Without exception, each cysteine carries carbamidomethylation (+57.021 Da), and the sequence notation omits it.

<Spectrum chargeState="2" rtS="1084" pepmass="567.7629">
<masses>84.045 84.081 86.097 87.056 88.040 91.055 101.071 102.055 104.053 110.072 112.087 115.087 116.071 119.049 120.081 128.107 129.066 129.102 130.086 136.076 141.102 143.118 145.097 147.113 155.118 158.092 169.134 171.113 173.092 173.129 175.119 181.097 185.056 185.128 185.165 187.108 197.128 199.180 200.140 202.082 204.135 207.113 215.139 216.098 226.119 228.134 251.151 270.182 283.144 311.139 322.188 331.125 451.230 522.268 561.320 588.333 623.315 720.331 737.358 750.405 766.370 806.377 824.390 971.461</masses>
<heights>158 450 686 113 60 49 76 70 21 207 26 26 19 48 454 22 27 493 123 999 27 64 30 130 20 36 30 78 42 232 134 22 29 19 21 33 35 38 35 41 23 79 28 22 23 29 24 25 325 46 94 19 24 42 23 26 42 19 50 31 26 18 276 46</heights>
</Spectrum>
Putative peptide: YFSNTAEFR, probability 0.99
Chemical formula: C52H71N13O16
Monoisotopic mass: 1133.5142 Da
Error: -2.6 ppm
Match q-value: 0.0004
From protein: U4/U6 small nuclear ribonucleoprotein PRP31, putative (PF3D7_0409100, C0H4A0)
Position in protein: 524-532
Species: Plasmodium falciparum
Observed mass: 1133.511 Da
Identified fragments:
175.12	y1+
322.19	y2+
451.23	y3+
522.27	y4+
623.32	y5+
737.36	y6+
824.39	y7+
971.46	y8+
311.14	b2+
158.09	y1-NH3+
720.33	y6-NH3+
806.38	y7-H2O+
283.14	a2+
84.05	imm. E-H2O
87.06	imm. N
102.06	imm. E
112.09	imm. R-NH3
120.08	imm. F
136.08	imm. Y

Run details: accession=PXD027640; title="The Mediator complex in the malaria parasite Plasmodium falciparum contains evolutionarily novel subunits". The sample was obtained from Plasmodium falciparum 3D7. The sample: strain: 3D7; genotype: PfMed31 HA-tagged; treatment: bait: PfMed31-HA. The digesting enzyme was trypsin. The instrument in this experiment was Q Exactive.